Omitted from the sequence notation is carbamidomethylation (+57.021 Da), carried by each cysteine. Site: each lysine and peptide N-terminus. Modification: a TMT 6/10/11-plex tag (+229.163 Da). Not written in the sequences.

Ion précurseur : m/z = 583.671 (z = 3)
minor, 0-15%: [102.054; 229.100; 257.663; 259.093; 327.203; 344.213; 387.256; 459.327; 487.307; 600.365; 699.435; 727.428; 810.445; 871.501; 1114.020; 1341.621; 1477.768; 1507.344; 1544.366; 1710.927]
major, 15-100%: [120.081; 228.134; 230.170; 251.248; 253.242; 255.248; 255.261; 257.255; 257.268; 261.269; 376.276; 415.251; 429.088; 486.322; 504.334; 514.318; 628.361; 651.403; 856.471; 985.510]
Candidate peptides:
1. NAVNVEELFQK 0.99
PTMs: only the fixed ones; Chemical formula: C73[13C]8H131N17[15N]2O23; Monoisotopic mass: 1747.9874 Da; Taxon: Cyprinodon variegatus; Observed mass: 1747.991 Da; Residues the ladder does not order: none
Assigned peaks: 102.054 is immonium E | 120.081 is immonium F | 230.170 is cleaved tag | 259.093 is internal EE | 344.213 is b1 | 376.276 is y1 | 387.256 is a2 | 415.251 is b2 | 486.322 is a3 | 487.307 is y2-NH3 | 504.334 is y2 | 514.318 is b3 | 600.365 is a4 | 628.361 is b4 | 651.403 is y3 | 699.435 is a5 | 727.428 is b5 | 856.471 is b6 | 985.510 is b7

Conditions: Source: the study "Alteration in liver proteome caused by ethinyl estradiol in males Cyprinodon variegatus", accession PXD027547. Derived from Cyprinodon variegatus. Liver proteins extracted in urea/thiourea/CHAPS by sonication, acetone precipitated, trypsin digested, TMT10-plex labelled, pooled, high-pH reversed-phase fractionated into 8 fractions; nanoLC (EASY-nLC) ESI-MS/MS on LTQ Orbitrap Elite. The sample: run type: fraction series; material: liver; sex: male; TMT mix: 5 ethinyl estradiol 100 ng/L pools and 5 solvent control (DMSO) pools; time: 7 days exposure. Proteins were digested with trypsin. Data acquired on LTQ Orbitrap Elite.